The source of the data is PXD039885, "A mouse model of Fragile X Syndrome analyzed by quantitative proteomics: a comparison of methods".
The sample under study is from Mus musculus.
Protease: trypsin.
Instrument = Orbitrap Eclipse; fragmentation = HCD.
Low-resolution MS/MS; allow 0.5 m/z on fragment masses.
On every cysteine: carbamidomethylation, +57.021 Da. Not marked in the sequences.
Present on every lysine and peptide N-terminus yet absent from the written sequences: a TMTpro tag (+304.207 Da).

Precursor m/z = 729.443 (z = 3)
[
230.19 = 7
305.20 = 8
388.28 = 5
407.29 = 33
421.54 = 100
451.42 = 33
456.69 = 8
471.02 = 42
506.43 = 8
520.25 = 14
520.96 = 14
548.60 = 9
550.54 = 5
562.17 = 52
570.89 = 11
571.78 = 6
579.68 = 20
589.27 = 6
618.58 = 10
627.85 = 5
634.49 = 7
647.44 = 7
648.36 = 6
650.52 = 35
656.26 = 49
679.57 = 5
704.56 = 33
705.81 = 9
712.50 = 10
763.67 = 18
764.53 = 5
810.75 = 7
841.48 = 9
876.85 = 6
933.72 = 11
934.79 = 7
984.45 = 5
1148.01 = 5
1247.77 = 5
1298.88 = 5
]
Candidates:
1) LNDGHVVTLGLLAQK (99%)
PTMs: only the fixed ones
Chemical formula: C86[13C]14H170N22[15N]4O27
Calculated monoisotopic mass: 2185.3080 Da
Precursor neutral mass: 2185.307 Da
Order taken from the database: L1-D3
Labelled peaks:
421.54,b5(2+)
562.17,b8-H2O(2+)
656.26,b10(2+)
471.02,b6(2+)
650.52,y3
704.56,b4
451.42,y1
579.68,y2
763.67,y4
520.25,b7(2+)
570.89,b8(2+)
933.72,y6
712.50,b11(2+)
618.58,b9-H2O(2+)
841.48,b5
934.79,y6 iso1
647.44,b3
627.85,b9(2+)
1148.01,y8
764.53,y4 iso1